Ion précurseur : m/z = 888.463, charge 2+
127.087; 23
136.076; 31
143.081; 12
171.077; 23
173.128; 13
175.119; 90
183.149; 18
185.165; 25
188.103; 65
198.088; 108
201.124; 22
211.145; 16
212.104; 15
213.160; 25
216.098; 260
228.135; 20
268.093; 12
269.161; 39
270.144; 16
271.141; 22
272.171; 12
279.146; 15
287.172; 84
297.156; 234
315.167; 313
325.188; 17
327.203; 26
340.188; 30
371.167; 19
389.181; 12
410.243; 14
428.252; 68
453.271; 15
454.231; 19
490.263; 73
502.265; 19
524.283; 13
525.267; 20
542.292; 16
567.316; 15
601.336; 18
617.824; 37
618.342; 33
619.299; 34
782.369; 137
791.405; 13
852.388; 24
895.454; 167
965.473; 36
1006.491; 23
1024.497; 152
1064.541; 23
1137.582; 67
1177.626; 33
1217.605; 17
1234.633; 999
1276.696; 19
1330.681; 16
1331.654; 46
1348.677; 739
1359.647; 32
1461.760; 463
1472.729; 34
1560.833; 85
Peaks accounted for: 175.119 = y(1), 490.263 = y(4), 782.369 = y(6), 895.454 = y(7), 1024.497 = y(8), 1137.582 = y(9), 1234.633 = y(10), 617.824 = y(10) 2+, 1348.677 = y(11), 1461.760 = y(12), 1560.833 = y(13), 216.098 = b(2), 315.167 = b(3), 428.252 = b(4), 542.292 = b(5), 1006.491 = y(8)-H2O, 1217.605 = y(10)-NH3, 1331.654 = y(11)-NH3, 198.088 = b(2)-H2O, 297.156 = b(3)-H2O, 410.243 = b(4)-H2O, 524.283 = b(5)-H2O, 525.267 = b(5)-NH3, 188.103 = a(2), 287.172 = a(3), 173.128 = int(TV-CO), 183.149 = int(PL-CO), 185.165 = int(VI-CO), 201.124 = int(TV), 211.145 = int(PL), 212.104 = int(NP), 213.160 = int(VI), 228.135 = int(IN), 325.188 = int(INP), 327.203 = int(VIN), 340.188 = int(PLE), 453.271 = int(PLEI), 454.231 = int(NPLE), 136.076 = immonium Y
Top hit: NTVINPLEIYESLDR (near certain, 99%)
Calculated mass: 1774.9101 Da | Explained intensity: 89% | Taxon: Enterobacter cloacae

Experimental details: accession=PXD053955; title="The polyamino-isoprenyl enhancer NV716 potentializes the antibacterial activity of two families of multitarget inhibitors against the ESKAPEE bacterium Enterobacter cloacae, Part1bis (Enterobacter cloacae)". The biological source of the sample is Enterobacter cloacae. Recorded for this sample: strain: ATCC 23355; material: cell lysate; extract: streptavidin enrichment of click-labelled proteins. The protein sample was treated with trypsin for digestion. Mass spectrometer: Q Exactive Plus. Processing: isotope clusters collapsed and converted to charge 1; other peaks left as measured.